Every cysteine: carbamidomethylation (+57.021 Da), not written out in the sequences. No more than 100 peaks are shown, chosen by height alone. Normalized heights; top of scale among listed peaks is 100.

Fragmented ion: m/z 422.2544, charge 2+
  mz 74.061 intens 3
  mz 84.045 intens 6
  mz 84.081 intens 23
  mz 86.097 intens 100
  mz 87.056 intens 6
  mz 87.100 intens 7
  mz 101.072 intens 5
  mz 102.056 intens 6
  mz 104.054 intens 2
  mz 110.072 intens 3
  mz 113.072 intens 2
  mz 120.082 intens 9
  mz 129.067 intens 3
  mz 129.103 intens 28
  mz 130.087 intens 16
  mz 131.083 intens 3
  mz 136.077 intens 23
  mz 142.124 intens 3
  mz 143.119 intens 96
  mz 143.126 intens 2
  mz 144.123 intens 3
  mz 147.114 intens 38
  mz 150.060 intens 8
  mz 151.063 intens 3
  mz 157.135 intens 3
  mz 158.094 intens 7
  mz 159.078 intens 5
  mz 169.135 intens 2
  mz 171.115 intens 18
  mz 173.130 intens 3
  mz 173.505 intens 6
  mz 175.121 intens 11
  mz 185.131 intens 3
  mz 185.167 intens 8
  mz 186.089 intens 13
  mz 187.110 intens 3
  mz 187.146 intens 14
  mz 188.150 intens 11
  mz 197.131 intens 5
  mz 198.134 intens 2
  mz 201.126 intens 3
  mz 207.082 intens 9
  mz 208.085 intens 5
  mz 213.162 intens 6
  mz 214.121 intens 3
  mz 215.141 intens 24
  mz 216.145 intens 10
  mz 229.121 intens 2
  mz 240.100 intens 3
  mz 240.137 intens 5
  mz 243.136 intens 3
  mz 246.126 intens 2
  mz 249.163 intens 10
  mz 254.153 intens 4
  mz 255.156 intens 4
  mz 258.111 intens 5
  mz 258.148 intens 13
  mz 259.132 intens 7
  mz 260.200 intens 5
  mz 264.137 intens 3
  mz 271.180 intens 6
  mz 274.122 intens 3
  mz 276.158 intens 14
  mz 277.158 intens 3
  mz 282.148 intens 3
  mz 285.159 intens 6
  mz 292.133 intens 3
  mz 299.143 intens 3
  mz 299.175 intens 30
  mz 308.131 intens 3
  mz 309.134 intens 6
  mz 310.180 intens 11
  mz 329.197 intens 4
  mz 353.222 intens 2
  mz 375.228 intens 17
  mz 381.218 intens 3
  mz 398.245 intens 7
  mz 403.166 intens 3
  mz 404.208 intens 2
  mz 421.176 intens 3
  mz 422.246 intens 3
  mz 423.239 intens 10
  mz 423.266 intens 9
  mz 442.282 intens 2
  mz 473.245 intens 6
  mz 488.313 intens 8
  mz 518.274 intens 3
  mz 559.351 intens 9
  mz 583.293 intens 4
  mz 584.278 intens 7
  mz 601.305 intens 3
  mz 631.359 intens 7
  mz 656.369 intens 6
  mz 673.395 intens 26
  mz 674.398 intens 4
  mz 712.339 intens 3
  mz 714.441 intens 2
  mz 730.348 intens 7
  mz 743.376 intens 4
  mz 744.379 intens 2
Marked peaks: y1 (147.11), y2 (276.16), y3 (375.23), y4 (488.31), y5 (559.35), y6 (673.40), b2 (171.12), b3 (285.16), y1-H2O (129.10), y1-NH3 (130.09), y2-H2O (258.15), y2-NH3 (259.13), y6-NH3 (656.37), a2 (143.12), AL-CO internal (157.14), NA-CO internal (158.09), AL internal (185.13), LV-CO internal (185.17), NA internal (186.09), VE-CO internal (201.13), LV internal (213.16), VN internal (214.12), VE internal (229.12), NAL internal (299.18), VNAL internal (398.25), E-H2O immonium (84.05), K-NH3 immonium (84.08), L/I immonium (86.10), N immonium (87.06), E immonium (102.06), L/I immonium M+1 (87.10), a2 M+1 (144.12), y6 M+1 (674.40)
Suggested sequence: AVNALVEK 0.99
PTMs: none | Molecular formula: C37H66N10O12 | Matched intensity: 61% | Bond coverage: 6 of 7 | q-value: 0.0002 | Protein: Uroporphyrinogen-III C-methyltransferase (MET1, P36150) | Residues: 555-562 | Observed mass: 842.494 Da

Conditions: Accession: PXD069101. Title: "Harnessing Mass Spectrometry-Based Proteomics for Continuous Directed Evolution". In terms of species, the sample is from Saccharomyces cerevisiae. The sample: method: nano C18 LC, Orbitrap Fusion DDA, label-free. Protease for the digest: trypsin. Spectra were acquired by HCD fragmentation.